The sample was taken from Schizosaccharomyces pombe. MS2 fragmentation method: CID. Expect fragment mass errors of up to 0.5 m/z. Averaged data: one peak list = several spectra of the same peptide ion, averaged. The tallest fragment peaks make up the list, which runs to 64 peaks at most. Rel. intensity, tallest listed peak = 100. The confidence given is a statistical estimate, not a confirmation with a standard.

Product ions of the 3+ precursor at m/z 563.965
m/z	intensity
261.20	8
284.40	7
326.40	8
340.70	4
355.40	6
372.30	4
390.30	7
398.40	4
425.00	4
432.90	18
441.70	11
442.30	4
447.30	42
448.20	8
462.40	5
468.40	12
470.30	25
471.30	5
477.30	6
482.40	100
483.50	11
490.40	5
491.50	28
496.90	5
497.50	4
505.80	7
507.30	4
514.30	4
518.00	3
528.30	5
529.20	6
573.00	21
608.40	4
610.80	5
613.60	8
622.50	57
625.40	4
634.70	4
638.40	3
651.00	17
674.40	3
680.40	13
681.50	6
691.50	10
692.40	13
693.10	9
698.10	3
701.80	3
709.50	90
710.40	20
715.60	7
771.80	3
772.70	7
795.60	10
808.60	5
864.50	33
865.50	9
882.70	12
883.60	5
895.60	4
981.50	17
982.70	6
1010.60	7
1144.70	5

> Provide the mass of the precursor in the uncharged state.
The value is 1688.873 Da, the product of (m/z − 1.00728) and 3.

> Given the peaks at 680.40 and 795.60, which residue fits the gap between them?
The difference is 115.20, which corresponds to aspartate (D), residue mass 115.03.

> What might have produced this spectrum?
RAEIPIDSVYVGENK [near certain]

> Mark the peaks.
  261.20 y2
  390.30 y3
  447.30 y4
  709.50 y6
  808.60 y7
  895.60 y8
  1010.60 y9
  505.80 y9++
  610.80 y11++
  470.30 b4
  680.40 b6
  795.60 b7
  398.40 b7++
  882.70 b8
  441.70 b8++
  981.50 b9
  491.50 b9++
  1144.70 b10
  573.00 b10++
  622.50 b11++
  651.00 b12++
  715.60 b13++
  772.70 b14++
  372.30 y3-H2O
  528.30 y5-H2O
  691.50 y6-H2O
  692.40 y6-NH3
  864.50 b8-H2O
  432.90 b8-H2O++
  482.40 b9-H2O++
  613.60 b11-H2O++
  471.30 b4 isotope
  681.50 b6 isotope
  710.40 y6 isotope
  865.50 b8-H2O isotope
  883.60 b8 isotope

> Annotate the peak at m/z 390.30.
The ion y3 gives the peak at m/z 390.30; it corresponds to the last 3 residues (ENK), charge 1+.